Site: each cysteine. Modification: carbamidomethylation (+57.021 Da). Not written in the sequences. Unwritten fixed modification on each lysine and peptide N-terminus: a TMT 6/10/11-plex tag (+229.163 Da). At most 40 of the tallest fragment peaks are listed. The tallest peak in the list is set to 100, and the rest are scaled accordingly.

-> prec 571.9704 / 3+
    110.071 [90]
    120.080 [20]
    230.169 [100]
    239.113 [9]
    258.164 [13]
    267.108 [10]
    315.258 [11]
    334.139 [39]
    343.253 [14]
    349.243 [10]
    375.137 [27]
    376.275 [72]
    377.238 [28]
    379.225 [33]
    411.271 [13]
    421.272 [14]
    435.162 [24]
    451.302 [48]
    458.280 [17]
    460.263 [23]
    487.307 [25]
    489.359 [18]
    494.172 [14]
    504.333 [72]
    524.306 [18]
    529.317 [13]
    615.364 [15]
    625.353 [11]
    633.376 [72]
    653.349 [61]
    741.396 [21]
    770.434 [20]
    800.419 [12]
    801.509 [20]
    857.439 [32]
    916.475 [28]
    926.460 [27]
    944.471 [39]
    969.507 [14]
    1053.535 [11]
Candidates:
- FFEFGSHEQK	firm
PTMs: only the fixed ones; Chemical formula: C75[13C]8H118N16[15N]2O21; Monoisotopic mass: 1712.8928 Da; Mass error: -2.0 ppm; Intensity explained: 70%; Backbone bonds with an ion: 9 of 9; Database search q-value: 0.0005; Protein match: Pumilio homolog 1 (Pum1, Q80U78); Protein positions: 906-915
Fragment ions:
376.275,y1
504.333,y2
633.376,y3
770.434,y4
377.238,b1
524.306,b2
653.349,b3
800.419,b4
857.439,b5
944.471,b6
487.307,y2-NH3
615.364,y3-H2O
926.460,b6-H2O
349.243,a1
625.353,a3
916.475,a6
239.113,int(HE-CO)
267.108,int(HE)
334.139,int(EFG)
110.071,immonium H
120.080,immonium F
230.169,intact tag

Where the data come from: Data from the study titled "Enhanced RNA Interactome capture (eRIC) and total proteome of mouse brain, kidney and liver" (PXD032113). organism=Mus musculus. The sample: strain: C57BL/6J; genotype: wild type. Digested with trypsin. What were the spectra measured on? Orbitrap Fusion Lumos.